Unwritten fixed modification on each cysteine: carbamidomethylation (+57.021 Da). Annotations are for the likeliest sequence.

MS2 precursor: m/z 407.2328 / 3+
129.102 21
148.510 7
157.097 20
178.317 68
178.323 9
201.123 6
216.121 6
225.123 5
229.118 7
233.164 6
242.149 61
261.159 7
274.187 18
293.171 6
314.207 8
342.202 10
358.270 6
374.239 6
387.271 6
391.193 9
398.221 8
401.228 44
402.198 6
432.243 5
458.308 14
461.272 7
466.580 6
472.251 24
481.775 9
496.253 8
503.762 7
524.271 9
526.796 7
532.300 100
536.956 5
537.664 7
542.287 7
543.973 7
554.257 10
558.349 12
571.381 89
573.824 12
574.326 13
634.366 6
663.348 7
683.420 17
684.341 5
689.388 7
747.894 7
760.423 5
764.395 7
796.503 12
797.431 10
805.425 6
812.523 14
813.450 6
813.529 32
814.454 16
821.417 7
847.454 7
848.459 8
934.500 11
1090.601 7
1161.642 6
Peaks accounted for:
432.243	y8++
481.775	y9++ +V
558.349	z5
689.388	z6 +M
760.423	z7 +A
847.454	z8 +S
573.824	z11++ +VTV
157.097	b2 +GV
374.239	c4
461.272	c5 +S
663.348	c7 +AM
764.395	c8 +T
821.417	c9 +G
934.500	c10 +L
1090.601	c11 +R
458.308	z4+H
848.459	z8+H
129.102	a2
401.228	parent-H2O+++
574.326	z11++ 13C
Leading candidate: GVTVSAMTGLRK - 0.99
Modifications: none
Formula: C51H94N16O16S
Theoretical neutral mass: 1218.6754 Da
Precursor mass error: +0.9 ppm
Matched intensity: 25%
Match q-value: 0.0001
Measured neutral mass: 1218.677 Da
Stretches of unproven order: none

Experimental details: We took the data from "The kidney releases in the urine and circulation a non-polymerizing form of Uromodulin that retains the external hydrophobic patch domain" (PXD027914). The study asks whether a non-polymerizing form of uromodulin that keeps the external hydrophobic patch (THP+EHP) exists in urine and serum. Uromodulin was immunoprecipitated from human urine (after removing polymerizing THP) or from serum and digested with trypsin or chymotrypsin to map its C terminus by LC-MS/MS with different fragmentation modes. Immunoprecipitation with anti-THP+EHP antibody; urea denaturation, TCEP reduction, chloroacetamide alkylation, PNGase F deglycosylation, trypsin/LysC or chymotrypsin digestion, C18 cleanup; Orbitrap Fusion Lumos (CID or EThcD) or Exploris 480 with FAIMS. Sample details: organism: Homo sapiens; method: Orbitrap Fusion Lumos, trypsin digest, EThcD. Digest: trypsin. The fragmentation method was EThcD.